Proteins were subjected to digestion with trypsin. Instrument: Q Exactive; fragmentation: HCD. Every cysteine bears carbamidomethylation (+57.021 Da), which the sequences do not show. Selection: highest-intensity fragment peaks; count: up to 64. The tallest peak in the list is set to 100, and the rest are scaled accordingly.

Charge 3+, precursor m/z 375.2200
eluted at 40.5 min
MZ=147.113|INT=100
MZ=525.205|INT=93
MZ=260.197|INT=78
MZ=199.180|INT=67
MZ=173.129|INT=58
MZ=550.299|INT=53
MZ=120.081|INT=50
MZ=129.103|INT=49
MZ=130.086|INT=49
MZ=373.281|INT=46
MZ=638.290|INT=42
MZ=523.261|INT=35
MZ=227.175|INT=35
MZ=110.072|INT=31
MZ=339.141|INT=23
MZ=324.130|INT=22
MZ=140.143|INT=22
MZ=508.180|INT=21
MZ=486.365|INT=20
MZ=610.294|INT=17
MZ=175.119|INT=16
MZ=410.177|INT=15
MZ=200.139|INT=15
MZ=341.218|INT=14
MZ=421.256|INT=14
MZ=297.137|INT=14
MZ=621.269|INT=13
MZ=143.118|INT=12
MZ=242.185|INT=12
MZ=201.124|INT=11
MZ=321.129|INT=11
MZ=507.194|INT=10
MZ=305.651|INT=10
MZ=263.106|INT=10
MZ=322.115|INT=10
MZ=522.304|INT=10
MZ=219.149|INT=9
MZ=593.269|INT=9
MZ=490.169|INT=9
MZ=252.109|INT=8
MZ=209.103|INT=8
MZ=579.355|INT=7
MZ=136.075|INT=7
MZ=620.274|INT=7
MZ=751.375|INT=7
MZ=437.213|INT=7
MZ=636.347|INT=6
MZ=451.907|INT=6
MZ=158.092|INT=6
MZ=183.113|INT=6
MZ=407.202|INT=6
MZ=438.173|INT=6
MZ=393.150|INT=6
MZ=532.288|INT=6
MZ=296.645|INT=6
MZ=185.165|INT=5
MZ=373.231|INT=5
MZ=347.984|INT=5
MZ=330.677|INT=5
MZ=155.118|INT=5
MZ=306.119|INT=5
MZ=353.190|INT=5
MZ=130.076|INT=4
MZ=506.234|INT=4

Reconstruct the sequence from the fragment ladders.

A neutral mass of 1122.638 Da follows from the precursor at m/z 375.2200 with charge 3+.

Reading the y ions from the C-terminus, with water plus a proton (19.018) as the start:
y1 147.113: +128.095 = K
y2 260.197: +113.084 = L/I
y3 373.281: +113.084 = L/I
y4 486.365: +113.084 = L/I
What remains between the final y ion and the whole peptide (MH+)? 637.28 = a gap, left open

b ladder, starting at 1.007 for a proton, read from the N-terminus:
b? 339.141: +338.134 = a gap, left open
b? 410.177: +71.036 = A
b? 525.205: +115.028 = D
b? 638.290: +113.085 = L/I
b? 751.375: +113.085 = L/I
From: last b ion; to: whole peptide (MH+ - H2O); difference: 354.26 = a gap, left open

Together the steps give [gap 338.134]ADLLLLK, with each open stretch written as its mass. L is written for L/I.

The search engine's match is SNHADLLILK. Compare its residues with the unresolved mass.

SNH accounts for the 338.134 gap (calc. 338.134).
Total: 1122.640 Da calculated, 1122.638 Da from the precursor.

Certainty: almost certain
Assigned peaks:
- 147.113: y1
- 525.205: b5
- 260.197: y2
- 199.180: int LL-CO
- 129.103: y1-H2O
- 130.086: y1-NH3
- 373.281: y3
- 638.290: b6
- 227.175: int LL
- 110.072: H immonium
- 339.141: b3
- 324.130: int HAD
- 508.180: b5-NH3
- 486.365: y4
- 610.294: a6
- 410.177: b4
- 621.269: b6-NH3
- 242.185: y2-H2O
- 321.129: b3-H2O
- 507.194: b5-H2O
- 263.106: b5++
- 322.115: b3-NH3
- 252.109: int NH
- 209.103: int HA
- 620.274: b6-H2O
- 751.375: b7
- 437.213: int HADL
- 438.173: int NHAD
- 393.150: b4-NH3